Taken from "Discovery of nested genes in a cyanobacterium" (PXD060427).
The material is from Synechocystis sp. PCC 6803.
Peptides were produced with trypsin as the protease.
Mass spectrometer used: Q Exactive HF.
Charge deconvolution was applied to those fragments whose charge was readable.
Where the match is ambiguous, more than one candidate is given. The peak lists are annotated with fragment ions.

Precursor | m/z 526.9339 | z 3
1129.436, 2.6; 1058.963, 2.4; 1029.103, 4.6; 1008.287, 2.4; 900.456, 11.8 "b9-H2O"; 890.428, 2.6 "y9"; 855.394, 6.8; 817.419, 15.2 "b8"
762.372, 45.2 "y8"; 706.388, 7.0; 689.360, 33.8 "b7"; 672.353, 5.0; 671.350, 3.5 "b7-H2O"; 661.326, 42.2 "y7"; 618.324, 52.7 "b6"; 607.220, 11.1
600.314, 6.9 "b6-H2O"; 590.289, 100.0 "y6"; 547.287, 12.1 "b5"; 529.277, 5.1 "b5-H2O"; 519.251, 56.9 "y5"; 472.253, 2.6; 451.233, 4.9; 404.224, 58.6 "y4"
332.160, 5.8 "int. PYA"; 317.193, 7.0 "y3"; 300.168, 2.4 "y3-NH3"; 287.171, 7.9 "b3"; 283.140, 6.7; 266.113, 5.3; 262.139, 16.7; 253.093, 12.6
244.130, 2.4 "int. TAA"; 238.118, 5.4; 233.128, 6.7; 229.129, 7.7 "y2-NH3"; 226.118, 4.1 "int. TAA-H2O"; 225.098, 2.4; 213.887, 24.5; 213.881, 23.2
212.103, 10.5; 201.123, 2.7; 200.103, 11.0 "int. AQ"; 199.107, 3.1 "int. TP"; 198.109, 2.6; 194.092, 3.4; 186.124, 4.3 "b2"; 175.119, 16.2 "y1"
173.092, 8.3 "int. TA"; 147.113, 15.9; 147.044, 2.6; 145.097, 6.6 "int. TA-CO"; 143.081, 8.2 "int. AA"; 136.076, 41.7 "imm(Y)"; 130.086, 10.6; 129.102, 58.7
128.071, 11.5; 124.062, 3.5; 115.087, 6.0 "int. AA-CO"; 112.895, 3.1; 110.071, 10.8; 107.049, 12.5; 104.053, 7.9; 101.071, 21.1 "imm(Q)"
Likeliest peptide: KGTPYAAQTAADSAAR (near certain, 99%)
Modifications: none; Theoretical neutral mass: 1577.7798 Da; Mass error: +0.1 ppm; Intensity explained: 66%; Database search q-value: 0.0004; Protein's organism: Synechocystis sp.; Residues the ladder does not order: K1-G2, P4-Y5